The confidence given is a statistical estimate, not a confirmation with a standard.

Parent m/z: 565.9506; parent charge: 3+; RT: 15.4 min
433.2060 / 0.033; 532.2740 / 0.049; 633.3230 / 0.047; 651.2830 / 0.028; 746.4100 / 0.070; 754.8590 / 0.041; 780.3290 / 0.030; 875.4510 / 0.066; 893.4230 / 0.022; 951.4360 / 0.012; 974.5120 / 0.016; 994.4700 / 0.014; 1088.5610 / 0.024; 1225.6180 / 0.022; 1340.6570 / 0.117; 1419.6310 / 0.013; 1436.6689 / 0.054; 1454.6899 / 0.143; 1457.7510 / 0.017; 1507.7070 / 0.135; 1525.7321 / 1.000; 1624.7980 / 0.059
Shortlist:
1. AVANN(deam)HNVELTVEER, probability 60%
2. AVAN(deam)NHNVELTVEER, probability 30%
Same sequence; the site is what is uncertain.
Fragment assignments for the first candidate: {"y3": 433.21, "y4": 532.27, "y5": 633.32, "y6": 746.41, "y7": 875.45, "y8": 974.51, "y9": 1088.56, "y10": 1225.62, "y11": 1340.66, "y12": 1454.69, "y13": 1525.73, "y14": 1624.80, "y12-H2O": 1436.67, "y13-H2O": 1507.71, "y13-NH3^2": 754.86}

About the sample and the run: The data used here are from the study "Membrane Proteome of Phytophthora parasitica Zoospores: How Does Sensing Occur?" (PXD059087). Sample organism: Phytophthora nicotianae. Recorded for this sample: material: zoospore flagella membrane fraction; time: zoospore stage; medium: V8 liquid medium, then 2% water agar for 7 days, zoospores released in water; extract: membrane-enriched (Mem-PER), SDS-PAGE gel band in-gel tryptic digest. Digestion of the proteins employed trypsin. Note that the instrument was timsTOF Pro.